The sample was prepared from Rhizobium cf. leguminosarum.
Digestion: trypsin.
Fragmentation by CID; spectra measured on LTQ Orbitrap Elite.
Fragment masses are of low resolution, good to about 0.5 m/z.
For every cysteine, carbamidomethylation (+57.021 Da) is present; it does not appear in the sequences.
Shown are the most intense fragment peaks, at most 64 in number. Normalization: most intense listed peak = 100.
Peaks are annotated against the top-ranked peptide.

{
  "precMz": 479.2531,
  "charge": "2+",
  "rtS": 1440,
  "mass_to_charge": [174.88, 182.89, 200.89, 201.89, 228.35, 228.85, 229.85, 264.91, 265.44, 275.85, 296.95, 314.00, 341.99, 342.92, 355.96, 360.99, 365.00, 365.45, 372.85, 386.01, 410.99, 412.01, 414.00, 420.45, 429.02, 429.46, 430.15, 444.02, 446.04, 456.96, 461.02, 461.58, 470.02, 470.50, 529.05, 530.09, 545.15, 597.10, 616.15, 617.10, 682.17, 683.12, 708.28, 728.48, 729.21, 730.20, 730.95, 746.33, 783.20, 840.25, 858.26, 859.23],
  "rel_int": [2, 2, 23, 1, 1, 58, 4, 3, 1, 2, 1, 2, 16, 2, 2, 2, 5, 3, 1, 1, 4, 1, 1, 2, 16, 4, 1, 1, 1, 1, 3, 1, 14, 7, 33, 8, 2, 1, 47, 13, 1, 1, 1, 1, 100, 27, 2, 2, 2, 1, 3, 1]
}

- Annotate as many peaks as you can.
  529.05: y5
264.91: y5++
616.15: y6 +S
729.21: y7 +I
365.00: y7++
858.26: y8 +E
429.46: y8++
228.85: b2 +VE
341.99: b3 +I
429.02: b4 +S
410.99: b4-H2O
200.89: a2
470.02: precursor-H2O++
412.01: b4-H2O iso1
530.09: y5 iso1
617.10: y6 iso1
730.20: y7 iso1
859.23: y8 iso1

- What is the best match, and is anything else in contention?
  VEISPAGER
How sure: very strong

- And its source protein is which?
  Sugar ABC transporter substrate-binding protein (A4A59_25980, A0A154IDS2, Rhizobium leguminosarum), residues 196 to 204 (not unique: other genes encoding it, 12).